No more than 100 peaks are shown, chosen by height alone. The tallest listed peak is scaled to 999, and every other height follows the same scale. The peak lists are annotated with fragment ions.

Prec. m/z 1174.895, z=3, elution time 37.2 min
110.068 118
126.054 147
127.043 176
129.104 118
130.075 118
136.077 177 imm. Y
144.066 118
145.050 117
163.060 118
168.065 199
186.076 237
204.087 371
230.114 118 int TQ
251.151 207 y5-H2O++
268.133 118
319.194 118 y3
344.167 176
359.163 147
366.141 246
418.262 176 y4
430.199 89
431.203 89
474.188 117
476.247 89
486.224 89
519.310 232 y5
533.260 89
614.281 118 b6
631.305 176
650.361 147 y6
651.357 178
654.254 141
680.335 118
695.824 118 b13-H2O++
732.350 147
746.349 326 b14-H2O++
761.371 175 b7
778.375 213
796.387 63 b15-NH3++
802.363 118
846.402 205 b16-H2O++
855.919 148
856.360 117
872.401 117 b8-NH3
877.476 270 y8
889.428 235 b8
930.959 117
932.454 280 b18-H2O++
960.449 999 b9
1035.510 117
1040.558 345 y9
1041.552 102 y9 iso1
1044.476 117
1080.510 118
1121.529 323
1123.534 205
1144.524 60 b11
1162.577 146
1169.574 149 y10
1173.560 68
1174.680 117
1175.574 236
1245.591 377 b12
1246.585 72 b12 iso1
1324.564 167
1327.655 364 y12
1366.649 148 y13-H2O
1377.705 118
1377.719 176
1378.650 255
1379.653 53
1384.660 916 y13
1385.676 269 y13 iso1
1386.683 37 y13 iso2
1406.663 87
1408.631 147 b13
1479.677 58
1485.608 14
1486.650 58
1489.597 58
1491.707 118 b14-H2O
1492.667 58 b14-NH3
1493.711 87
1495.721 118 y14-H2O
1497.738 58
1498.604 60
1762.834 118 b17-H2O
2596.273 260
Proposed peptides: {"RPGDTSFQAPSTYTVTATQEGGTEYNIMTVTAK": "99%"}
Mods: none; Calculated mass: 3521.6620 Da; Explained intensity: 50%; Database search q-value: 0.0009; Protein match: TSGP4 (M9W8K9); Protein positions: 71-103; Protein's organism: Ornithodoros moubata; Precursor neutral mass: 3521.663 Da; Residues the ladder does not order: R1-S6, P10-S11, T14-E20, G22-T23, N26-I27, T31-K33

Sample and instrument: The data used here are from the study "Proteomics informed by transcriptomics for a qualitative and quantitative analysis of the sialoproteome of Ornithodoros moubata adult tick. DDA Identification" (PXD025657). Species sampled: Ornithodoros moubata. Saliva of adult Ornithodoros moubata ticks was analysed separately for females and males to characterise the salivary proteome. Three biological replicate saliva pools per sex were run by label-free DDA LC-MS/MS. The sample: material: saliva; time: adult. Digested with trypsin. Instrument: TripleTOF 6600.